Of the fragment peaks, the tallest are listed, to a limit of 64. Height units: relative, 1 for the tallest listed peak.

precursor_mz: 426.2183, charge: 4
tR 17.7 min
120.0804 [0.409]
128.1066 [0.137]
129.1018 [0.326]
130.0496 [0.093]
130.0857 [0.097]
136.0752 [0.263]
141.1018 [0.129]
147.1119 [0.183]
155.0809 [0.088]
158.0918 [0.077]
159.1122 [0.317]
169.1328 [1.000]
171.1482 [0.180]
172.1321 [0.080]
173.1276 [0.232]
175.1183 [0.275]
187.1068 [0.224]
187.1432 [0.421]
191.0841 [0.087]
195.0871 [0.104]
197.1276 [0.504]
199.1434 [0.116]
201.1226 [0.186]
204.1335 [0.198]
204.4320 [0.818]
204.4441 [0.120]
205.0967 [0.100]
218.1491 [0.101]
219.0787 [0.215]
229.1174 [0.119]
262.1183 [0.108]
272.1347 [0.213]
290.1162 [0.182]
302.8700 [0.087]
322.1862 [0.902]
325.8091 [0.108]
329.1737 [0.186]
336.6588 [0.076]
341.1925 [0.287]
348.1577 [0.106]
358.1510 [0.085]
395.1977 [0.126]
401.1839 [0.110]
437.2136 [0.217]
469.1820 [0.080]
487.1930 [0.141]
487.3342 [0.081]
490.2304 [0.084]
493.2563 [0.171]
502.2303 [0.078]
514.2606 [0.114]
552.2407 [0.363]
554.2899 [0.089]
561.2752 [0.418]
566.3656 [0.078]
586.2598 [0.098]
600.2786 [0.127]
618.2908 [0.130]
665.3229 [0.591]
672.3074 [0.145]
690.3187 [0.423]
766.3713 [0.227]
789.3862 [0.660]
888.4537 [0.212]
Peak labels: {"147.1119": "y1 +K", "204.1335": "y2 +G", "341.1925": "y3 +H", "690.3187": "y6 +EGY", "789.3862": "y7 +V", "395.1977": "y7(2+)", "888.4537": "y8 +V", "493.2563": "y9(2+) +P", "329.1737": "y9(3+)", "201.1226": "b2 +SI", "348.1577": "b3 +M[Oxidation]", "490.2304": "b5 +AA", "618.2908": "b7 +AG", "129.1018": "y1-H2O", "130.0857": "y1-NH3", "187.1068": "y2-NH3", "672.3074": "y6-H2O", "336.6588": "y6-H2O(2+)", "401.1839": "b4-H2O", "554.2899": "b7-CH4SO", "600.2786": "b7-H2O", "173.1276": "a2", "290.1162": "int M[Oxidation]AA", "358.1510": "int GYH", "487.1930": "int EGYH", "136.0752": "immonium Y"}
What it could be:
#1 SIM[Oxidation]AAAGVPVVEGYHGK | very likely, 90%
Molecular formula: C75H120N20O23S
Calculated monoisotopic mass: 1700.8556 Da
Share of listed intensity explained: 35%
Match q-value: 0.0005
Protein match: Methylcrotonoyl-CoA carboxylase subunit alpha, mitochondrial (Mccc1, Q99MR8)
Location: 164-180
Species: Mus musculus
Stretches of unproven order: S1-I2, A6-G7, E12-Y14

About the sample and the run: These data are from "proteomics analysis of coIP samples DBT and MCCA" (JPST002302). Sample organism: Mus musculus. Co-immunoprecipitation proteomics from mouse hearts to examine interaction partners of BCKDH complex component DBT and of MCCA in wild type versus mitolnc-deficient mice. Specific antibody pull-downs are compared with IgG control pull-downs, with three biological replicates per group, each analysed as several runs. Recorded for this sample: genotype: wild type; treatment: anti-MCCA antibody pull-down. Cleaved with trypsin. Instrument used: Q Exactive. Fragmentation used: HCD.